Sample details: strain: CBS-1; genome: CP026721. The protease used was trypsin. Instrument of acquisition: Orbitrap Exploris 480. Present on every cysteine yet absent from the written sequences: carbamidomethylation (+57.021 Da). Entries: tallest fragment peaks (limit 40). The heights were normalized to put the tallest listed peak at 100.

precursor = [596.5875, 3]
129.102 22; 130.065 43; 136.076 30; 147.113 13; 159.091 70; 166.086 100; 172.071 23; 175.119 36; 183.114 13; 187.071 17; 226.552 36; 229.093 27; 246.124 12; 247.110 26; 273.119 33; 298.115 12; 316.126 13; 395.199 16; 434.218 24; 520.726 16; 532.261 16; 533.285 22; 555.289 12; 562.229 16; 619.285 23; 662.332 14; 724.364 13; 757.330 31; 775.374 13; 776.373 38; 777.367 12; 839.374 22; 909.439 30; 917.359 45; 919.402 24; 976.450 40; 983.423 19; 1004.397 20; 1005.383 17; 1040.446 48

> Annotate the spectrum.
147.113 (y1 +K); 395.199 (y3 +TM(+15.99)); 532.261 (y4 +H); 619.285 (y5 +S); 839.374 (y7 +GY); 983.423 (y9 +GS); 1040.446 (y10 +G); 520.726 (y10^2+); 247.110 (b2 +VM(+15.99)); 562.229 (b5 +NNS); 129.102 (y1-H2O); 555.289 (y5-CH4SO); 775.374 (y7-CH4SO); 976.450 (y10-CH4SO); 183.114 (b2-CH4SO); 298.115 (NNS-H2O internal); 316.126 (NNS internal); 136.076 (immonium Y); 159.091 (immonium W)

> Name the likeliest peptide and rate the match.
VM(+15.99)NNSWGGSGYSHTM(+15.99)K
Conf.: firm
Lower-ranked matches: none close

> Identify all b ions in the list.
b2 and b5.

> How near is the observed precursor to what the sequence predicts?
Calculated m/z 596.5874 implies an error of +0.2 ppm.

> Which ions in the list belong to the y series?
y1, y3, y4, y5, y7, y9 and y10.